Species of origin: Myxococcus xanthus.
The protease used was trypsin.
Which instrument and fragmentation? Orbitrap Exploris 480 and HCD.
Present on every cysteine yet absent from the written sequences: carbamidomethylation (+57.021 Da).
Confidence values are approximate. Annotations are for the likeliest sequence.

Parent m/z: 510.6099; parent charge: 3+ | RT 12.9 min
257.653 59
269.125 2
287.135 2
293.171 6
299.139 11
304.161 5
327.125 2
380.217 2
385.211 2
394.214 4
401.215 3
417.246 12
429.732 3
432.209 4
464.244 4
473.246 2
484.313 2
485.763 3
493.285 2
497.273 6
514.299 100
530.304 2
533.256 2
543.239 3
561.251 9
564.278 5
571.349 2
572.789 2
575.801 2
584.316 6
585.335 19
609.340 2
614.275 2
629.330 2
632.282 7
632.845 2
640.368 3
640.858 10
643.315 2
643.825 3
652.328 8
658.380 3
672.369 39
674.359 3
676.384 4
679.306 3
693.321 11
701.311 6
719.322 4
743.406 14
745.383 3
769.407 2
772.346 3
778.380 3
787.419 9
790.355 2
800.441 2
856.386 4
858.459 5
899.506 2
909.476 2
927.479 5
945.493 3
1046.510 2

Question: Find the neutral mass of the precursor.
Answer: 1528.808 Da, obtained as 3 × (m/z − 1.00728).

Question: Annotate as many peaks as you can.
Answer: 304.161 is y_2, 417.246 is y_3, 514.299 is y_4, 257.653 is y_4 2+, 585.335 is y_5, 293.171 is y_5 2+, 672.369 is y_6, 743.406 is y_7, 1046.510 is y_10, 652.328 is y_12 2+, 484.313 is b_4, 571.349 is b_5, 658.380 is b_6, 787.419 is b_7, 394.214 is b_7 2+, 858.459 is b_8, 429.732 is b_8 2+, 945.493 is b_9, 473.246 is b_9 2+, 287.135 is y_2-NH3, 497.273 is y_4-NH3, 640.368 is b_6-H2O, 769.407 is b_7-H2O, 385.211 is b_7-H2O 2+, 927.479 is b_9-H2O, 464.244 is b_9-H2O 2+, 432.209 is KESS internal

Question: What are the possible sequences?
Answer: LIKESSEASAPLER
Certainty: 99%
Probably co-isolated: YYEYPER, charge 2, m/z 510.23; its peaks: 401.215 is y_3, 564.278 is y_4, 693.321 is y_5, 856.386 is y_6